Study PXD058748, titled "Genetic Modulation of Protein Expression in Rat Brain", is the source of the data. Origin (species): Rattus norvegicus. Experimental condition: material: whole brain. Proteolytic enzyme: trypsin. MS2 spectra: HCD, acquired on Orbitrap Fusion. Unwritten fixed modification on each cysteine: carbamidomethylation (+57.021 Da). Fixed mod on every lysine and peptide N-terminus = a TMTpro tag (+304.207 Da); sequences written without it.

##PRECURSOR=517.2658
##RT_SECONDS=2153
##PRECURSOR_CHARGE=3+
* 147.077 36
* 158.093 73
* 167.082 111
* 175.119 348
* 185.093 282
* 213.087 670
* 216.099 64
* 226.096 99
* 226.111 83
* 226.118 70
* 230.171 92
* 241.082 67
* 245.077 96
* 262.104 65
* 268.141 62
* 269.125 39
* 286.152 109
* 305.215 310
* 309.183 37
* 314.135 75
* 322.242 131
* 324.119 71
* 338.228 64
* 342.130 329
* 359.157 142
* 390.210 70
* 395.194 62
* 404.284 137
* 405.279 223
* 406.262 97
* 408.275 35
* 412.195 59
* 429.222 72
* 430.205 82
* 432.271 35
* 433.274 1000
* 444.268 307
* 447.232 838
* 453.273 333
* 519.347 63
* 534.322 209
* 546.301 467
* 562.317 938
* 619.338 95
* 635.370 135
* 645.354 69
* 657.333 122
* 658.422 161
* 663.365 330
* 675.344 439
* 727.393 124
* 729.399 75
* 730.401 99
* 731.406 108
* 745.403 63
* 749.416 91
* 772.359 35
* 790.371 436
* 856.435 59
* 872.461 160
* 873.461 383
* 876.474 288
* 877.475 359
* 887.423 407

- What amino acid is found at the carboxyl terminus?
  Arginine, R.

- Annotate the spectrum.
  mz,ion
158.093,y1-NH3
175.119,y1
185.093,int. PD-CO
213.087,int. PD
216.099,int. SQ
245.077,int. DE
286.152,y2-NH3
305.215,intact tag
314.135,int. TPD
324.119,int. PDE-H2O
342.130,int. PDE
390.210,y3
405.279,a1
429.222,y4-H2O
430.205,y4-NH3
433.274,b1
447.232,y4
534.322,a2
546.301,y5
562.317,b2
635.370,a3
645.354,b3-H2O
657.333,y6-H2O
663.365,b3
675.344,y6
772.359,y7-H2O
790.371,y7
887.423,y8

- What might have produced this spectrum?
  QETPDEVGSQR
Posterior probability: 0.99
Could also be: none close